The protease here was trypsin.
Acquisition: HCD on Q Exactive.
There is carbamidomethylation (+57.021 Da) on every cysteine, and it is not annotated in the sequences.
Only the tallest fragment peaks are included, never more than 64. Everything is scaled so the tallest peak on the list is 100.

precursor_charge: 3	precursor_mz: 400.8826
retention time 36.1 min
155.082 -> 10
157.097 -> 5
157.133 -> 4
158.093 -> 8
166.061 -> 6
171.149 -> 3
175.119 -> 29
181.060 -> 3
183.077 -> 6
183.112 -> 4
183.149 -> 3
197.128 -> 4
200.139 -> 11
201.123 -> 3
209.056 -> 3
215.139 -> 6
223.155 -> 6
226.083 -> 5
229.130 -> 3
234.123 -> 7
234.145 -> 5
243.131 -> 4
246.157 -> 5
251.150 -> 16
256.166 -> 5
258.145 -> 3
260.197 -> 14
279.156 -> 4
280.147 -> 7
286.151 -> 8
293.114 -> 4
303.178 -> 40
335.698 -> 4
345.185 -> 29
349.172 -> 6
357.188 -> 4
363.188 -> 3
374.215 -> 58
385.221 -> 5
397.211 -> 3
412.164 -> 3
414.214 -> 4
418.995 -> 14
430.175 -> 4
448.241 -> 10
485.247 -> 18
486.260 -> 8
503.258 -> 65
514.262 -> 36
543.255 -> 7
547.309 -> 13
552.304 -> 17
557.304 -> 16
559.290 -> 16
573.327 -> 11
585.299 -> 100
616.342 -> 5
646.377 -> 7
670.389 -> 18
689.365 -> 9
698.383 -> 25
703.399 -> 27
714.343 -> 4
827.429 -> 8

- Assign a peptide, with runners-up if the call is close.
  1. IRDEAIEAGAR, probability 0.99

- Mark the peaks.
  585.299: b(5)
503.258: y(5)
374.215: y(4)
303.178: y(3)
514.262: b(4)
175.119: y(1)
698.383: b(6)
485.247: y(5)-H2O
670.389: a(6)
557.304: a(5)
827.429: b(7)
158.093: y(1)-NH3
286.151: y(3)-NH3
616.342: y(6)
246.157: y(2)
385.221: b(3)
357.188: y(4)-NH3
414.214: b(7)++
363.188: y(10)+++
229.130: y(2)-NH3